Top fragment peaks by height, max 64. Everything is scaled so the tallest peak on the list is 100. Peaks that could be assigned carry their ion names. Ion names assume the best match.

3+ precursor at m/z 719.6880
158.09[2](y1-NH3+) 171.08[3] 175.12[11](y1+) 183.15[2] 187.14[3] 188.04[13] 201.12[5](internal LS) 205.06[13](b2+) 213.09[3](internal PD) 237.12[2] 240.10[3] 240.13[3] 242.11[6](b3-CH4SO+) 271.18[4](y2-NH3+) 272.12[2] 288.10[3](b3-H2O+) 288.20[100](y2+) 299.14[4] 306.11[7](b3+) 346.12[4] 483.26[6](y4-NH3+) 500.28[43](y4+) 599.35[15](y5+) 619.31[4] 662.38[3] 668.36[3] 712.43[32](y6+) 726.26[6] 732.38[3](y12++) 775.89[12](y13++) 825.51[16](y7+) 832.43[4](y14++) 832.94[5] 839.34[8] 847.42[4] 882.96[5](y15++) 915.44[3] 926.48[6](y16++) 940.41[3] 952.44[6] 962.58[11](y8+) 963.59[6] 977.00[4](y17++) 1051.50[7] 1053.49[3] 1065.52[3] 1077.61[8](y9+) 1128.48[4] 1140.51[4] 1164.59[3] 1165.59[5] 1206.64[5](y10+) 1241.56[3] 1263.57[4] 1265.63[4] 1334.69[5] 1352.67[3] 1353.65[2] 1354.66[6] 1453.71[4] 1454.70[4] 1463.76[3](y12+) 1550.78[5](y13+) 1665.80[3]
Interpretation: GM(+15.99)TSTLSEQEDHILVPDLR (almost certain)
Mods: oxidation on M2
Elemental formula: C90H149N25O34S
Calculated mass: 2156.0419 Da
Mass error: +0.1 ppm
Matched intensity: 68%
Backbone bonds with an ion: 15 of 18
Protein match: NAD(P)H oxidase (H2O2-forming) (MEDL_7909, A0A8S3QDP3)
Position in protein: 416-434
Species: Mytilus edulis

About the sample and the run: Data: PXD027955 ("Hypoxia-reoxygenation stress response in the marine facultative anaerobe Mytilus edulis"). The specimen is from Mytilus edulis. Sample conditions: material: digestive gland mitochondria; extract: phosphoprotein enrichment; treatment: normoxic control. Digestion was done with trypsin. Instrument for these spectra: Q Exactive.